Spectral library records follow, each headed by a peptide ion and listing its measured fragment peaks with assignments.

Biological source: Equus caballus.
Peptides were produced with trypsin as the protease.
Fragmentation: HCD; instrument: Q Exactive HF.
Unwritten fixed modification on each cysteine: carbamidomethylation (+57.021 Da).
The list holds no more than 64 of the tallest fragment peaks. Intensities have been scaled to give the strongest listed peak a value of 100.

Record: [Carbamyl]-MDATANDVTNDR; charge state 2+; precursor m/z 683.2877
110.0713: 5
127.0865: 5
129.1024: 29
136.0753: 5
141.1018: 5
143.1178: 6
147.0585: 22 [a1+]
147.1128: 6
159.0765: 12 [int. DA-CO]
167.0931: 6
173.0916: 6 [int. AT]
175.1189: 42 [y1+]
187.0717: 6 [int. DA]
199.1799: 6
204.1345: 7
212.1031: 5
218.0958: 10
226.0823: 4
226.1184: 5
232.1402: 6
244.0744: 42
258.1076: 9
262.0862: 13 [a2+]
270.1075: 5
290.0805: 100 [b2+]
290.1395: 11
297.1205: 6
315.1142: 5
325.1868: 6
333.1235: 5 [a3+]
341.1439: 6
361.1173: 52 [b3+]
404.1897: 8 [y3+]
416.1604: 6
444.1541: 19 [b4-H2O+]
462.1631: 9 [b4+]
463.2072: 4
488.2097: 6 [y4-NH3+]
505.2368: 34 [y4+]
515.1883: 6 [b5-H2O+]
520.2281: 7
592.2515: 5
604.3044: 47 [y5+]
649.2712: 9
674.2784: 6 [parent-H2O++]
719.3326: 24 [y6+]
778.3109: 8
816.3445: 9 [y7-NH3+]
818.4036: 5
833.3735: 62 [y7+]
835.3348: 14
887.3878: 7 [y8-NH3+]
904.4108: 73 [y8+]
938.3391: 16
961.4271: 6
988.4363: 7 [y9-NH3+]
995.3664: 22
1005.4598: 55 [y9+]
1051.4277: 6
1058.4796: 6 [y10-H2O+]
1059.4796: 8 [y10-NH3+]
1076.4966: 52 [y10+]
1108.4623: 6
1191.5237: 25 [y11+]
ID confidence: fairly confident